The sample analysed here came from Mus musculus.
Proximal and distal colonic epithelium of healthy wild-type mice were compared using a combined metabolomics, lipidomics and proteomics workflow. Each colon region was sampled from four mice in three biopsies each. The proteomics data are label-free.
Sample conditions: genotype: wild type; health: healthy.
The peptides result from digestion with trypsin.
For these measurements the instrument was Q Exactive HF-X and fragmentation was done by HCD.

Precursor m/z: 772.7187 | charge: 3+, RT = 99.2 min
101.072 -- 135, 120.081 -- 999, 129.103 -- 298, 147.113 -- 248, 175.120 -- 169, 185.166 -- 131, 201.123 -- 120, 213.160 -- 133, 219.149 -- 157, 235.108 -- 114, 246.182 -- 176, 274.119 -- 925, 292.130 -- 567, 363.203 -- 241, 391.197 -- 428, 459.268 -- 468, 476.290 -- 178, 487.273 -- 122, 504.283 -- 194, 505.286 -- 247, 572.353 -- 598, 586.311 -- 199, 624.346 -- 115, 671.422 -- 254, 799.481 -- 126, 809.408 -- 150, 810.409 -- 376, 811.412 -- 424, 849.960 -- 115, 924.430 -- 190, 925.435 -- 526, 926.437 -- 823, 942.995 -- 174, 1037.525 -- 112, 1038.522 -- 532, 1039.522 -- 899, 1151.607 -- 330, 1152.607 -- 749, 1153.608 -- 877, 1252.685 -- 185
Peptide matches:
1. DSTQWLEAKEEAEQVIGQVR	0.90
Modified residues: none
Chemical formula: C99H158N28O36
Protein match: Dystrophin (Dmd, P11531)
Order taken from the database: D1-Q4, L6-E13, G17-V19
Annotated peaks: 101.072: imm(Q) | 175.120: y1 | 459.268: y4 | 572.353: y5 | 671.422: y6 | 799.481: y7 | 849.960: y15(2+) | 942.995: y16(2+)